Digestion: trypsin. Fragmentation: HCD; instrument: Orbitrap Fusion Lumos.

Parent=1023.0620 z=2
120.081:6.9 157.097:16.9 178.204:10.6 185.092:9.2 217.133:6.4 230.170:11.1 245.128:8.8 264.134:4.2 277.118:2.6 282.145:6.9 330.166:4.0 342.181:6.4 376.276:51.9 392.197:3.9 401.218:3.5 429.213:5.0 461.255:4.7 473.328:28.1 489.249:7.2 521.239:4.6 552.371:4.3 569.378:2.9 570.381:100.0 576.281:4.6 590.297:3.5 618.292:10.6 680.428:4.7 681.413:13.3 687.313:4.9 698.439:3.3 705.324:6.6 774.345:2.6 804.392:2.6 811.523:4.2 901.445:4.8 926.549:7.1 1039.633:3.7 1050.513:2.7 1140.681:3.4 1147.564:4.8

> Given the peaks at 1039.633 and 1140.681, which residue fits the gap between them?
The step is 101.048; threonine (T) has residue mass 101.048 and matches it.

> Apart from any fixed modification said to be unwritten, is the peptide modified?
Yes. On the peptide: a TMT 6/10/11-plex tag on K16.

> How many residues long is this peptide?
Number of residues: 16.

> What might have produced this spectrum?
SPPFFESLTLDLQPPK(tmt) (confidence 99%)

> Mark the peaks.
570.38 y3, 376.28 y1, 473.33 y2, 157.10 a2, 681.41 y4-NH3, 230.17 intact tag, 618.29 internal PPFFE, 185.09 b2, 245.13 internal PF, 489.25 internal PPFF, 926.55 y6, 282.15 b3, 120.08 imm F, 705.32 b6, 342.18 internal PPF, 217.13 internal PF-CO, 429.21 b4, 687.31 b6-H2O, 680.43 y4-H2O, 576.28 b5, 521.24 internal PFFE, 552.37 y3-H2O, 264.13 b3-H2O, 811.52 y5, 330.17 internal ESL, 392.20 internal PFF, 1039.63 y7, 401.22 a4, 1140.68 y8, 698.44 y4, 277.12 internal FE, 774.35 b7-H2O

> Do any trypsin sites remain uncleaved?
The peptide contains none.

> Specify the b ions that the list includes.
b2, b3, b4, b5 and b6.

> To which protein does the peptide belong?
Cytoplasmic aconitate hydratase (Aco1, P28271), residues 645 to 660.

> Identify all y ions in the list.
y1, y2, y3, y4, y5, y6, y7 and y8.